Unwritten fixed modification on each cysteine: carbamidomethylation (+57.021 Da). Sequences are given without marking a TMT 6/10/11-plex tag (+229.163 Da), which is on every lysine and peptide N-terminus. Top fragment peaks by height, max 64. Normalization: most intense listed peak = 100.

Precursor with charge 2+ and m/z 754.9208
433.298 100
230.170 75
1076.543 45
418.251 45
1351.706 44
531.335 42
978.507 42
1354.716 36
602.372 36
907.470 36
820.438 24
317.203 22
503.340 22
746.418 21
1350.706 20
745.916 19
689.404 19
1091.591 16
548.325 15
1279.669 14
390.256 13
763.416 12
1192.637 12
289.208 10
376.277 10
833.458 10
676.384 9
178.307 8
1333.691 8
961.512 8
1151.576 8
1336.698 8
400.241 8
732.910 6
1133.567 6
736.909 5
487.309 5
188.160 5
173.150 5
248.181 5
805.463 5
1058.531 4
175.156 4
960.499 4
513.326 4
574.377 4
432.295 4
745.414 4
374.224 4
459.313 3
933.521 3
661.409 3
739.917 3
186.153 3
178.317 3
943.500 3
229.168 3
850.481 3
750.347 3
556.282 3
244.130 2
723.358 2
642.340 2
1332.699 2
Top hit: STIASGSQDGK (very strong, 99%)
Chemical formula: C57[13C]8H111N15[15N]2O23
Monoisotopic mass: 1507.8248 Da
Precursor error: +1.5 ppm
Cleavages seen: 10 of 10
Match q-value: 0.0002
Protein: Protein transport protein SEC13 homolog B (SEC13B, O64740)
Location: 227-237
Neutral mass: 1507.827 Da
Stretches of unproven order: none
Labelled peaks:
433.298 100 (y2)
230.170 75 (tag ion)
1076.543 45 (b9)
418.251 45 (b2)
1351.706 44 (unknown)
531.335 42 (b3)
978.507 42 (y8)
1354.716 36 (unknown)
602.372 36 (b4)
907.470 36 (y7)
820.438 24 (y6)
317.203 22 (b1)
503.340 22 (a3)
746.418 21 (precursor-H2O(2+) M+1)
1350.706 20 (unknown)
745.916 19 (precursor-H2O(2+))
689.404 19 (b5)
1091.591 16 (y9)
548.325 15 (y3)
1279.669 14 (unknown)
390.256 13 (a2)
763.416 12 (y5)
1192.637 12 (y10)
289.208 10 (a1)
376.277 10 (y1)
833.458 10 (b7)
676.384 9 (y4)
178.307 8 (unknown)
1333.691 8 (unknown)
961.512 8 (b8)
1151.576 8 (unknown)
1336.698 8 (unknown)
400.241 8 (b2-H2O)
732.910 6 (unknown)
1133.567 6 (b10)
736.909 5 (unknown)
487.309 5 (unknown)
188.160 5 (unknown)
173.150 5 (unknown)
248.181 5 (unknown)
805.463 5 (a7)
1058.531 4 (b9-H2O)
175.156 4 (unknown)
960.499 4 (y8-H2O)
513.326 4 (b3-H2O)
574.377 4 (a4)
432.295 4 (unknown)
745.414 4 (unknown)
374.224 4 (unknown)
459.313 3 (unknown)
933.521 3 (a8)
661.409 3 (a5)
739.917 3 (unknown)
186.153 3 (unknown)
178.317 3 (unknown)
943.500 3 (b8-H2O)
229.168 3 (unknown)
850.481 3 (unknown)
750.347 3 (unknown)
556.282 3 (unknown)
244.130 2 (unknown)
723.358 2 (unknown)
642.340 2 (unknown)
1332.699 2 (unknown)

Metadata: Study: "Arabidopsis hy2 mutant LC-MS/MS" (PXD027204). Species of origin: Arabidopsis thaliana. Sample conditions: strain: Col-4; material: seedlings; genotype: wild type; medium: half-strength Murashige and Skoog, 1% sucrose, agar; fraction: 5. The proteins were cleaved with trypsin. How were the spectra acquired? On Orbitrap Fusion Lumos, using HCD.